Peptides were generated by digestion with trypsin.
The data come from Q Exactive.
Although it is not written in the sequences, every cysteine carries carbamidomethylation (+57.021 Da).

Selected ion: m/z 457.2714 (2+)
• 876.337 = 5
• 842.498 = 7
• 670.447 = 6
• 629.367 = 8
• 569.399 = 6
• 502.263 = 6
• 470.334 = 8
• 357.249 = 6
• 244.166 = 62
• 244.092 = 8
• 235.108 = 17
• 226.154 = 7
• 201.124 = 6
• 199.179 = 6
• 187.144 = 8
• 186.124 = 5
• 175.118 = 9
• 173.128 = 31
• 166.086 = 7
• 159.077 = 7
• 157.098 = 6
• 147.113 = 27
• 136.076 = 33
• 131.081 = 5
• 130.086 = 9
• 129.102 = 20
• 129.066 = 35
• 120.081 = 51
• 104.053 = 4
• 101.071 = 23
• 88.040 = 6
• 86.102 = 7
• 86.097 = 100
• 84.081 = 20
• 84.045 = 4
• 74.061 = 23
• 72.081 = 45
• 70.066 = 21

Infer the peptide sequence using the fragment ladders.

The precursor at m/z 457.2714, charge 2+, has a neutral mass of 912.528 Da.

The y-ion series, read from the C-terminus, with a start of 19.018 (water plus a proton):
y1 147.113: +128.095 = K
y2 244.166: +97.053 = P
y3 357.249: +113.083 = L/I
y4 470.334: +113.085 = L/I
y5 569.399: +99.065 = V
y6 670.447: +101.048 = T
y8 842.498: +172.051 = a mass that would fit D + G
Last y -> MH+ (whole peptide): 71.04 = A

Start at 1.007 (a proton) and follow the b series from the N-terminus:
b(n) 129.066: +128.059 = a mass that would fit Q, or A + G
b(n) 244.092: +115.026 = D

Given the precursor mass, the b ion at 129.066 and the y ion at 842.498 break bonds that are 57.02 apart: G

Matched to AGDTVLLPK, 912.528 Da calc. The steps do not tell L from I, so the letters chosen there are not shown by the ladders.

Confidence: 0.99
Ions assigned: 147.113 [y1], 244.166 [y2], 357.249 [y3], 470.334 [y4], 569.399 [y5], 670.447 [y6], 842.498 [y8], 129.066 [b2], 244.092 [b3], 129.102 [y1-H2O], 130.086 [y1-NH3], 226.154 [y2-H2O], 101.071 [a2], 173.128 [internal TV-CO], 201.124 [internal TV], 70.066 [immonium P], 72.081 [immonium V], 74.061 [immonium T], 84.081 [immonium K-NH3], 86.097 [immonium L/I], 88.040 [immonium D]